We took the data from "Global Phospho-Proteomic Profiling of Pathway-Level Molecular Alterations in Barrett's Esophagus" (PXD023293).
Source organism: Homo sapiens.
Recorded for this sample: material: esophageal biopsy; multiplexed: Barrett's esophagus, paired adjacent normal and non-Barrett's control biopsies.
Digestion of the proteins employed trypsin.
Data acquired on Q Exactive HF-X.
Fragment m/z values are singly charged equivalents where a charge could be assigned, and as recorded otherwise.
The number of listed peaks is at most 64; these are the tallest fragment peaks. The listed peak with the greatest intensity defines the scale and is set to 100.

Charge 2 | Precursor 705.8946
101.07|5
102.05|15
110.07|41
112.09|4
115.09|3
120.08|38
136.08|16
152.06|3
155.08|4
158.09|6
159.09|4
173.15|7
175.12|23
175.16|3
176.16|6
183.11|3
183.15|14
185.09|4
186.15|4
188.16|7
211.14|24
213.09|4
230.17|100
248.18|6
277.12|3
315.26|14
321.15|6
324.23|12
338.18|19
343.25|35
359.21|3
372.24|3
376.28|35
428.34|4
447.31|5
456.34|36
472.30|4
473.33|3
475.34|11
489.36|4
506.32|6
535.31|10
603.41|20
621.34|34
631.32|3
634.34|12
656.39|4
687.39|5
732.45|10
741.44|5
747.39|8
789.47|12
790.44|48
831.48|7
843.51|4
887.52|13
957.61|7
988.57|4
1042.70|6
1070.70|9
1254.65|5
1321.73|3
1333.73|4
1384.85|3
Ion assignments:
175.12  y1 +R
338.18  y2 +Y
790.44  y6
343.25  b1 +[TMT6plex]-L
506.32  b2 +Y
621.34  b3 +D
831.48  b5 +PL
158.09  y1-NH3
321.15  y2-NH3
315.26  a1
324.23  int PLL
102.05  imm E
112.09  imm R-NH3
136.08  imm Y
230.17  tag ion
Proposed sequence: [TMT6plex]-LYDPLLEYR
Confidence in the match: 99%
Runners-up: none in contention
Modified residues: a TMT 6/10/11-plex tag on the N-terminus
Precursor error: -0.8 ppm
Matched intensity: 44%
Bonds covered: 6 of 8
Source protein: Phosphatidylinositol-3,5-bisphosphate 3-phosphatase MTMR2 (MTMR2, Q13614)
Protein positions: 208-216
Organism: Homo sapiens
Stretches of unproven order: P4-L5, L6-E7